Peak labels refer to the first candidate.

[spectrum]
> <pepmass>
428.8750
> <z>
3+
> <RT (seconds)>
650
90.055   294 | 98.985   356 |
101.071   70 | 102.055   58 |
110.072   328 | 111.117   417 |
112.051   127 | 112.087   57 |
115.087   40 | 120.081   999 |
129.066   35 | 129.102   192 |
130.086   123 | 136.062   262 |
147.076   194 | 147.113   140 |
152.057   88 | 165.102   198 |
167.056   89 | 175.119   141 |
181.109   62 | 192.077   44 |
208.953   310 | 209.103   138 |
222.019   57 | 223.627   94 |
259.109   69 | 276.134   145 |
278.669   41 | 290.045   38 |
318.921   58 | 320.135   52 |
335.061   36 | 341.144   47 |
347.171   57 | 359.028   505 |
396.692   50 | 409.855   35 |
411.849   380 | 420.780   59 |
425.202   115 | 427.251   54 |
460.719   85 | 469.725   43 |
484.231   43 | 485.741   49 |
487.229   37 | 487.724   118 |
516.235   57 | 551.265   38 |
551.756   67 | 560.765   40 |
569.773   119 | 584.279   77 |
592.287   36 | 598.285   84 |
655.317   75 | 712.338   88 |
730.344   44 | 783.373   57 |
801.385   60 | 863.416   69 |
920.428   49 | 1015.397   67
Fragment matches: 90.055 is y1 | 101.071 is immonium Q | 110.072 is immonium H | 112.087 is immonium R-NH3 | 120.081 is immonium F | 129.066 is y2-H2O | 147.076 is y2 | 259.109 is b2-NH3 | 276.134 is b2 | 341.144 is int(PAGD) | 347.171 is b3 | 460.719 is y10-H2O 2+ | 469.725 is y10 2+ | 484.231 is b4 | 560.765 is b11-H2O 2+ | 569.773 is b11 2+ | 598.285 is b12 2+ | 712.338 is y8-H2O | 730.344 is y8 | 783.373 is y9-H2O | 801.385 is y9 | 920.428 is y10-H2O
Putative peptide: FQAHASRPAGDGA [high]
Modifications: none; Theoretical neutral mass: 1283.6007 Da; Error: +1.9 ppm; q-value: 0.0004; Residues the ladder does not order: F1-Q2, S6-D11

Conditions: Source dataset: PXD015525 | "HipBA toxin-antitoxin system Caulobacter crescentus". The sample was prepared from Caulobacter vibrioides NA1000. Conditions of this sample: strain: NA1000; material: cells; genotype: wild type; time: exponential phase; medium: PYE; extract: SCX fraction, IMAC phosphopeptide enrichment. The digestion used trypsin. Peptides were fragmented with HCD and the spectra were recorded on Q Exactive.